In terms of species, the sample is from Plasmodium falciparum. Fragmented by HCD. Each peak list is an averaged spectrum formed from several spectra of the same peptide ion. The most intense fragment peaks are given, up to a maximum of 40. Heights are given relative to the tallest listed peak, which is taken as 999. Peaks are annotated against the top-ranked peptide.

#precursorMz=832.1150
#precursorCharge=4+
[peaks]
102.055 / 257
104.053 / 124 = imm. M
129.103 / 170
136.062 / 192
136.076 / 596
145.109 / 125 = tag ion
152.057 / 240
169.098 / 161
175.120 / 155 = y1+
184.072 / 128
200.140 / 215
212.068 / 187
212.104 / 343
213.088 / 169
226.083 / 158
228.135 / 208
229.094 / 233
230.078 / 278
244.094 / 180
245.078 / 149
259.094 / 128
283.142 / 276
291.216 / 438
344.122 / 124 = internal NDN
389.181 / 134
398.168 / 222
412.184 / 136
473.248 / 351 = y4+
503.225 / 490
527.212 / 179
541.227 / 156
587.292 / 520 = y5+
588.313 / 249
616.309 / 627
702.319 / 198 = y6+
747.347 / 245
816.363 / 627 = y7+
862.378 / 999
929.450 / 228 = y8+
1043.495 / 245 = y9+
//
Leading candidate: [+144.1021]-E[-18.0106]DNIM[+15.9949]DPDNSDNPNINDNLNINDNPNSR (prob. 0.90)
Elemental formula: C129[13C]3H205N42[15N]O56S; Order not fixed by the main ion series: E1-L19, P25-S27